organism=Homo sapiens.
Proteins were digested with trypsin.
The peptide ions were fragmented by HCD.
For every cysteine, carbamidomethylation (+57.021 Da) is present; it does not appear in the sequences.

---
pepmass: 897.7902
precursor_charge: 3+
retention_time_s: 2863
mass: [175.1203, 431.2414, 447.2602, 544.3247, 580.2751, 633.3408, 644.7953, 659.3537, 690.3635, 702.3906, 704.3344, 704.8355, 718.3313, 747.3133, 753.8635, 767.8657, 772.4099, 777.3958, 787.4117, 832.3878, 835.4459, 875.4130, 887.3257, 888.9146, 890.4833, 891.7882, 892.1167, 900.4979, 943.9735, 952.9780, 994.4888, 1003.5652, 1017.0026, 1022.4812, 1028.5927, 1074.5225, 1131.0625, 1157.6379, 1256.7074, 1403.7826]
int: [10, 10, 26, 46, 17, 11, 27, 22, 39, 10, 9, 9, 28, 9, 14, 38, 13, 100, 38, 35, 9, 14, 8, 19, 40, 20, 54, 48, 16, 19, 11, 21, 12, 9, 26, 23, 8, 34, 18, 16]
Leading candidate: SNREEMKFHEFVEKLQDIQQR
Match probability: 99%
Error: +9.4 ppm
Intensity explained: 67%
Bonds covered: 14 of 20
Fragment ions: 175.1203 [y1]; 431.2414 [y3]; 544.3247 [y4]; 659.3537 [y5]; 787.4117 [y6]; 900.4979 [y7]; 1028.5927 [y8]; 1157.6379 [y9]; 1256.7074 [y10]; 1403.7826 [y11]; 702.3906 [y11^2+]; 835.4459 [y13^2+]; 747.3133 [b6]; 875.4130 [b7]; 1022.4812 [b8]; 580.2751 [b9^2+]; 644.7953 [b10^2+]; 718.3313 [b11^2+]; 767.8657 [b12^2+]; 832.3878 [b13^2+]; 952.9780 [b15^2+]; 1017.0026 [b16^2+]; 1074.5225 [b17^2+]; 1131.0625 [b18^2+]; 943.9735 [b15-18^2+]; 994.4888 [a8]; 891.7882 [p-18^3+]; 892.1167 [p-17^3+]